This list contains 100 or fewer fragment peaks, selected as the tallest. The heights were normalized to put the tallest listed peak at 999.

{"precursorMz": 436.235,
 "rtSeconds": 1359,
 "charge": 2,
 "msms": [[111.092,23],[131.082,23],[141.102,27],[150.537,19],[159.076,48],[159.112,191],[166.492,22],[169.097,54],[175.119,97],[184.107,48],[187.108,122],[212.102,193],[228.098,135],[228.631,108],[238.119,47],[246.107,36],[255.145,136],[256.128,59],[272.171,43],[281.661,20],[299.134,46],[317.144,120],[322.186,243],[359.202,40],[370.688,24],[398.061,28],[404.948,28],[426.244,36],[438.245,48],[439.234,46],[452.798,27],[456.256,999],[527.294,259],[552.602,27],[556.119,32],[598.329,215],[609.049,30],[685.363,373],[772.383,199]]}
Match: VSSAAPSPR, firm
Modified residues: none | Intensity explained: 74% | Source protein: Telomeric repeat-binding factor 1 (TERF1, P54274) | Position in protein: 5-13 | Protein's organism: Homo sapiens | Residues whose order the peaks leave open: V1-S2
Fragment ions: {"y4": 456.256, "y7": 685.363, "y5": 527.294, "y6": 598.329, "a2": 159.112, "y2-NH3": 255.145, "int. SSA-H2O": 228.098, "b2": 187.108, "int. SSAA": 317.144, "y4^2+": 228.631, "y1": 175.119, "b3-H2O": 256.128, "b2-H2O": 169.097, "int. SA": 159.076, "y4-H2O": 438.245, "y4-NH3": 439.234, "y2": 272.171, "y3": 359.202, "int. SSA": 246.107, "int. SA-CO": 131.082}

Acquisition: The origin of the sample is Homo sapiens. Method used for fragmentation: HCD.